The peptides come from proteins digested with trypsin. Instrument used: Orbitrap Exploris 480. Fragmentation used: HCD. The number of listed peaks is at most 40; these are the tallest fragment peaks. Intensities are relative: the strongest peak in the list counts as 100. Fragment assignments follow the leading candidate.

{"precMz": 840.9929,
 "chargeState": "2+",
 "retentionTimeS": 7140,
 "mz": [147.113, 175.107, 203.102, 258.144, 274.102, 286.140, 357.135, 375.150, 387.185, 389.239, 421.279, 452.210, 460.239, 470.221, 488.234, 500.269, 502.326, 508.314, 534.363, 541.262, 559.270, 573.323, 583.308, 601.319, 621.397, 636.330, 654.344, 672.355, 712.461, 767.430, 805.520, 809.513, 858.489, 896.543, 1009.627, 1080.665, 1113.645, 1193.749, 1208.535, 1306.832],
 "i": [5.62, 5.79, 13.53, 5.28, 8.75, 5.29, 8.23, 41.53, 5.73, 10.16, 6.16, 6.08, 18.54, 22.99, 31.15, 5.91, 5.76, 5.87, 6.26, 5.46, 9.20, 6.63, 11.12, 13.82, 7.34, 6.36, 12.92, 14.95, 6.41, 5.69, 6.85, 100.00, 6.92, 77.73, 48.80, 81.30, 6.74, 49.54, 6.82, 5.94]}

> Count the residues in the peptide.
Residues: 16.

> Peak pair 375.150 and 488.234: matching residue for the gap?
The difference is 113.084, which corresponds to leucine or isoleucine (L/I), residue mass 113.084.

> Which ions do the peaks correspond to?
y1+ at 147.113, y3+ at 389.239, y4+ at 502.326, y6+ at 712.461, y7+ at 809.513, y8+ at 896.543, y9+ at 1009.627, y10+ at 1080.665, y11+ at 1193.749, y12+ at 1306.832, b2+ at 203.102, b4+ at 375.150, b5+ at 488.234, b6+ at 601.319, b7+ at 672.355, y2-H2O+ at 258.144, b5-H2O+ at 470.221, b6-H2O+ at 583.308, b7-H2O+ at 654.344, b8-H2O+ at 767.430, a2+ at 175.107, a5+ at 460.239, a6+ at 573.323, internal TGD at 274.102, internal GDI at 286.140, internal TGDI at 387.185, internal PPLI at 421.279, internal PPLII at 534.363

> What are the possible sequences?
TTGDIIALSPPLIIEK
Estimated confidence: 99%

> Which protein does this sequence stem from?
Omega-amino acid--pyruvate aminotransferase (opaB, Q1MDF1, Rhizobium johnstonii), residues 424 to 439 (shared; other genes: 10).

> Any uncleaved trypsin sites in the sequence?
No, none.

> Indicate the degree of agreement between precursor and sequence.
The m/z should be 840.9927 in theory, so the error is +0.2 ppm.